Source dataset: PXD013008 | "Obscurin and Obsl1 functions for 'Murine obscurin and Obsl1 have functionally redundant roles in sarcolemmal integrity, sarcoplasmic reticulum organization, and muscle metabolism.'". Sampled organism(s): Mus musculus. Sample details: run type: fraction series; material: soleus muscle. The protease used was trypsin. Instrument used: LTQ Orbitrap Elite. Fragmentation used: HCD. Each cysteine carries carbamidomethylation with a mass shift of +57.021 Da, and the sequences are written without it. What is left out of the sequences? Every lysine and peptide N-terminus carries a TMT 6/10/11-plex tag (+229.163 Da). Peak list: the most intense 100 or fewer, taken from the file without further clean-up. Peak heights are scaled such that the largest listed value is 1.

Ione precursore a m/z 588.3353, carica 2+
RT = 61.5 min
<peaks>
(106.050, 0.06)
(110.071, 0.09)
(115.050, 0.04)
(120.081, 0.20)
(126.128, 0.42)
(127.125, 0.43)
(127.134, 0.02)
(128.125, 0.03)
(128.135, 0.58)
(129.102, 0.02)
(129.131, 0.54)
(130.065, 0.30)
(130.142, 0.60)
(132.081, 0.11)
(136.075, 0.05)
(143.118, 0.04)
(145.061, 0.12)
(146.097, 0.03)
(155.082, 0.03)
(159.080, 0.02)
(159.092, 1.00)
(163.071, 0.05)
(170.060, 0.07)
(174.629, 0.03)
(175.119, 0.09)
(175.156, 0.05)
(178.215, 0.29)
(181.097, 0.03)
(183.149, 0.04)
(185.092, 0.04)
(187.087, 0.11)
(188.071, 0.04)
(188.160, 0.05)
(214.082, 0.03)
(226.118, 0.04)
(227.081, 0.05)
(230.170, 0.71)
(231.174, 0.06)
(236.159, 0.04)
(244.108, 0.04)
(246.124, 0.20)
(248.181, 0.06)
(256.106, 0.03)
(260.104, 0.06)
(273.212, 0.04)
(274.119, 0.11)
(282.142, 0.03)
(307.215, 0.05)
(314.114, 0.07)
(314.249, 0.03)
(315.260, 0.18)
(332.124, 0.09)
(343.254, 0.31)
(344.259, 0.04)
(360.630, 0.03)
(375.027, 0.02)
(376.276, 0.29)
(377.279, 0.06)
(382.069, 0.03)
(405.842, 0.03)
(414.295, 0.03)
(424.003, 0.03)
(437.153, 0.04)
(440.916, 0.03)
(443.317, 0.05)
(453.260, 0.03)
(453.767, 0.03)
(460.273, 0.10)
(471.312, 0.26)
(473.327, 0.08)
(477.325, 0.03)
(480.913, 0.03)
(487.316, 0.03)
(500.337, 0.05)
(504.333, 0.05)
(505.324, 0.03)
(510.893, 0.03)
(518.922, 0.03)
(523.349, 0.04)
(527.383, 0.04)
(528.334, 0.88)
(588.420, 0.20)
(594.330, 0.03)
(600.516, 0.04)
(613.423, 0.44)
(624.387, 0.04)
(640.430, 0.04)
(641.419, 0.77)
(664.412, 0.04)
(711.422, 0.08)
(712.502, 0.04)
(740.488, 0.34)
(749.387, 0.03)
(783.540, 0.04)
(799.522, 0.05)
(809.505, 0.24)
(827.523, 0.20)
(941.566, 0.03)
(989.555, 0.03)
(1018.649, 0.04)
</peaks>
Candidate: LQGIVSWGS
Confidence: 0.65
Alternative assignments: LQGLVSWGS - 0.15; IQGIVSWGS - 0.15
Mass alone cannot separate the I and L versions.
Precursor neutral mass: 1174.656 Da
Peak labels, taking the likeliest candidate: [(106.050, "y(1)"), (126.128, "reporter"), (127.125, "reporter"), (127.134, "reporter"), (128.125, "reporter"), (128.135, "reporter"), (129.131, "reporter"), (130.142, "reporter"), (145.061, "y(2)-H2O"), (159.092, "imm. W"), (163.071, "y(2)"), (230.170, "cleaved tag"), (231.174, "cleaved tag iso1"), (244.108, "int(WG)"), (246.124, "int(SW-CO)"), (256.106, "int(SW-H2O)"), (274.119, "int(SW)"), (315.260, "a(1)"), (343.254, "b(1)"), (344.259, "b(1) iso1"), (443.317, "a(2)"), (471.312, "b(2)"), (500.337, "a(3)"), (528.334, "b(3)"), (613.423, "a(4)"), (624.387, "b(4)-NH3"), (641.419, "b(4)"), (740.488, "b(5)"), (799.522, "a(6)"), (809.505, "b(6)-H2O"), (827.523, "b(6)")]